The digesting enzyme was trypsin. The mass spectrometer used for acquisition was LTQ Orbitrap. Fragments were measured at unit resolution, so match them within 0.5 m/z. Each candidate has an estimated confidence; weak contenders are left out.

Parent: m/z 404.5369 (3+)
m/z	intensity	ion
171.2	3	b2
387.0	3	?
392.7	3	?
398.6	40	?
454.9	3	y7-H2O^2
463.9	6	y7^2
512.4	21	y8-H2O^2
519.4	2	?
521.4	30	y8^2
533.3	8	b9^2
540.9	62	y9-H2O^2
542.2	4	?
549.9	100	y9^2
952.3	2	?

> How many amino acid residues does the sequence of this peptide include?
Peptide length = 10 residues.

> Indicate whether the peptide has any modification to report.
Modifications to report: none.

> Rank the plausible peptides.
1. IGDMNFHLHK (confidence 99%)

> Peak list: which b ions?
b2 and b9.

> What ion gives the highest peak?
m/z: 549.9 | Ion: y9^2 | Description: the last 9 residues (GDMNFHLHK), charge 2+

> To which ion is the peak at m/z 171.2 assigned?
m/z: 171.2 | Ion: b2 | Description: the first 2 residues (IG), charge 1+

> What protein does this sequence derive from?
Root phototropism protein 3 (RPT3, Q9FMF5), residues 60 to 69 (shared; other genes: 3).